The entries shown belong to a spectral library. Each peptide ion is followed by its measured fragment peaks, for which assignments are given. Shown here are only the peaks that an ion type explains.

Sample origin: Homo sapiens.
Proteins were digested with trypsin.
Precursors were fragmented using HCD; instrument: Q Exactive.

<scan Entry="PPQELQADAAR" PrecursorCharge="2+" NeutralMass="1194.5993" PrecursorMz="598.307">
<masses>549.779 873.443 317.193 175.119 1098.554 226.119 744.398 1001.498 631.318 355.160 101.071 984.482 503.254 492.249 198.123 432.223 452.214 158.093 879.421 541.270 468.243 195.113 258.109 424.217 323.172 565.299 246.156 112.087 242.148 856.418 589.794 614.289 102.055 187.070 305.161 167.118 230.114 157.108 159.077</masses>
<heights>1.00 0.84 0.75 0.59 0.59 0.57 0.55 0.43 0.35 0.33 0.28 0.28 0.25 0.24 0.21 0.20 0.20 0.20 0.16 0.15 0.15 0.14 0.13 0.11 0.07 0.06 0.06 0.06 0.06 0.06 0.05 0.05 0.05 0.05 0.04 0.04 0.04 0.04 0.04</heights>
<ion>"y10++" "y8" "y3" "y1" "y10" "internal PQ" "y7" "y9" "y6" "internal PQE" "Imm-Q" "y9-NH3" "y5" "y9-H2O++" "internal PQ-CO" "y4" "b4" "y1-NH3" "b8" "y10-NH3++" "internal PQEL" "b2" "internal QE" "a4" "b3" "b5" "y2" "Imm-R-NH3" "internal LQ" "y8-NH3" "precursor-NH3++" "y6-NH3" "Imm-E" "internal AD" "b3-H2O" "a2" "internal QE-CO" "y1-H2O" "internal AD-CO"</ion>
</scan>
Match probability: 99%

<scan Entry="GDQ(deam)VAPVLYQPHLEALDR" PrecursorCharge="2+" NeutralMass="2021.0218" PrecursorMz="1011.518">
<masses>950.502 1550.825 302.097 1241.620 173.055 1354.709 775.916 401.164 1078.560 197.128 310.211 1621.866 175.118 169.133 444.206 472.201 102.055 474.267 603.308 268.164 853.443 373.172 229.119 716.386 169.097 381.249 473.274 136.075 1534.791 101.071 245.076 405.211 601.333 274.103 454.189 235.118 677.854 344.146 201.124 1533.793 292.128 668.323 141.102 403.229 569.252 933.476 110.072 145.060</masses>
<heights>1.00 0.99 0.71 0.50 0.38 0.34 0.32 0.27 0.25 0.24 0.23 0.23 0.17 0.16 0.14 0.14 0.13 0.11 0.10 0.10 0.09 0.09 0.08 0.08 0.07 0.07 0.06 0.06 0.04 0.04 0.04 0.04 0.04 0.04 0.04 0.04 0.04 0.03 0.03 0.03 0.03 0.03 0.03 0.03 0.03 0.03 0.02 0.02</heights>
<ion>"y8" "y13" "b3" "y10" "b2" "y11" "y13++" "b4" "y9" "internal PV" "internal PVL" "y14" "y1" "internal PV-CO" "a5" "b5" "Imm-E" "y4" "y5" "internal VAP" "y7" "a4" "internal Q(deam)V" "y6" "internal AP" "internal APVL" "internal PVLY" "Imm-Y" "y13-NH3 isotope" "Imm-Q" "internal DQ(deam)" "internal LYQ" "internal PVLYQ" "a3" "b5-H2O" "internal PH" "y11++" "internal DQ(deam)V" "internal Q(deam)V-CO" "y13-NH3" "internal YQ" "b7" "internal AP-CO" "y3" "b6" "y8-NH3" "Imm-H" "a2"</ion>
</scan>
Match probability: 99%